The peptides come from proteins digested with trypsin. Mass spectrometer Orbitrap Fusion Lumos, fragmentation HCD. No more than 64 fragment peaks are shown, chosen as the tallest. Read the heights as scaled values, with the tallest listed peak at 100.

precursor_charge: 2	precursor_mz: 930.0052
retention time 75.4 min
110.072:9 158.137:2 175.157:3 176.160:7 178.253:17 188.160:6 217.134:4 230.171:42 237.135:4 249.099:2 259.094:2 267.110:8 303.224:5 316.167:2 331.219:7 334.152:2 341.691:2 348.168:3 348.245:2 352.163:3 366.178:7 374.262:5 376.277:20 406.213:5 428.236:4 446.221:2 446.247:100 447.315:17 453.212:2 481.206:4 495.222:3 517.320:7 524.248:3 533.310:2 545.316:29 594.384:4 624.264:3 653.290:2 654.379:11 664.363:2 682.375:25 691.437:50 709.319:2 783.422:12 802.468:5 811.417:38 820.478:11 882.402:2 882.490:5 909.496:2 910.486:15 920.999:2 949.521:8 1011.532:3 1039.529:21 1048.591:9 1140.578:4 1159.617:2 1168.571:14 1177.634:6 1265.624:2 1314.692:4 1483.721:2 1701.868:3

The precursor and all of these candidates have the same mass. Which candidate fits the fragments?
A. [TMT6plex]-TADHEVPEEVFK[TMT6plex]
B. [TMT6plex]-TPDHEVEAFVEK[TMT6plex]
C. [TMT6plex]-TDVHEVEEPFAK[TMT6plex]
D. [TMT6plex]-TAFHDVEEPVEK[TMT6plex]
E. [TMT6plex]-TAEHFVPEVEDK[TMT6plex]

Option C.

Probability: 99%
Fragment assignments:
Imm-H	110.072
cleaved tag	230.171
VH internal	237.135
HE-18 internal	249.099
EE internal	259.094
HE internal	267.110
a(1)	303.224
PFA internal	316.167
b(1)	331.219
VHE-18 internal	348.168
DVH internal	352.163
VHE internal	366.178
y(1)	376.277
b(2)-18	428.236
b(2)	446.247
y(2)	447.315
DVHE internal	481.206
HEVE internal	495.222
a(3)	517.320
b(3)	545.316
y(3)	594.384
a(4)	654.379
b(4)-18	664.363
b(4)	682.375
y(4)	691.437
a(5)	783.422
y(5)-18	802.468
b(5)	811.417
y(5)	820.478
a(6)	882.490
b(6)	910.486
precursor-18^2+	920.999
y(6)	949.521
a(7)	1011.532
b(7)	1039.529
y(7)	1048.591
a(8)	1140.578
y(8)-18	1159.617
b(8)	1168.571
y(8)	1177.634
b(9)	1265.624
y(9)	1314.692
b(11)	1483.721